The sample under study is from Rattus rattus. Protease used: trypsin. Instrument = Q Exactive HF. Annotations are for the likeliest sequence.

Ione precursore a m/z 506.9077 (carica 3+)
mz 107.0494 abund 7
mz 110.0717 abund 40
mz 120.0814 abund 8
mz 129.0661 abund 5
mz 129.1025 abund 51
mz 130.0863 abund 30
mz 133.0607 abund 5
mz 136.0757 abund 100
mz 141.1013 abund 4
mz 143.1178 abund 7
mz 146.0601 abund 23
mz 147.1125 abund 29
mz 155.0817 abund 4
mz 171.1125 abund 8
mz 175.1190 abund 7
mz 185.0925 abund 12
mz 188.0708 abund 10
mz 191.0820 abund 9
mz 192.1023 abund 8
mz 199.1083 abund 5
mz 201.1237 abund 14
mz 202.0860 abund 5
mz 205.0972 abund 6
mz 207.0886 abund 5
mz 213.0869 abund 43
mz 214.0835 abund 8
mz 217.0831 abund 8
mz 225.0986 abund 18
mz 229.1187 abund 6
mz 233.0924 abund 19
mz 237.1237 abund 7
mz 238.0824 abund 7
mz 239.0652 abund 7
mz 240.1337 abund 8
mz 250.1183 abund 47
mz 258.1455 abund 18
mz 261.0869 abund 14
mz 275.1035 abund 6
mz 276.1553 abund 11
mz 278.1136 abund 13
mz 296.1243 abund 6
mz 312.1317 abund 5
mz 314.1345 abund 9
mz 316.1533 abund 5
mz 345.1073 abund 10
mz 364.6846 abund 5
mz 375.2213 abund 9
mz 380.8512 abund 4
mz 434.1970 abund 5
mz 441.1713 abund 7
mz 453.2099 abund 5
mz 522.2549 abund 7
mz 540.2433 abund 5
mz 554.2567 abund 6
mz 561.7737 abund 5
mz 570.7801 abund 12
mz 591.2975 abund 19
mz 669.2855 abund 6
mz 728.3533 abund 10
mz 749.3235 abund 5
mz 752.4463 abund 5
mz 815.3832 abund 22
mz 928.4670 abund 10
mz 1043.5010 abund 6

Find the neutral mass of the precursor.
1517.701 Da, the result of (m/z minus 1.00728) times 3.

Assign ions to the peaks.
- Y immonium, 136.08
- y1-H2O, 129.10
- a2, 250.12
- internal-PD, 213.09
- H immonium, 110.07
- y1-NH3, 130.09
- y1, 147.11
- y7, 815.38
- y5, 591.30
- y2-H2O, 258.15
- internal-SH, 225.10
- internal-IS, 201.12
- b2-NH3, 261.09
- b2, 278.11
- internal-PD-CO, 185.09
- y10^2+, 570.78
- y2, 276.16
- y8, 928.47
- y6, 728.35
- internal-TPD, 314.13
- y3, 375.22
- internal-TP-CO, 171.11
- internal-SE, 217.08
- y9^2+, 522.25
- internal-SHSE, 441.17
- internal-DI, 229.12
- y9, 1043.50
- internal-TPD-H2O, 296.12
- internal-SHS, 312.13
- internal-DISH, 453.21
- y10-H2O^2+, 561.77
- internal-SH-H2O, 207.09
- internal-TP, 199.11
- y6^2+, 364.68

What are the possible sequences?
NYTPDISHSEVEK
Posterior probability: 99%
Not ruled out: none close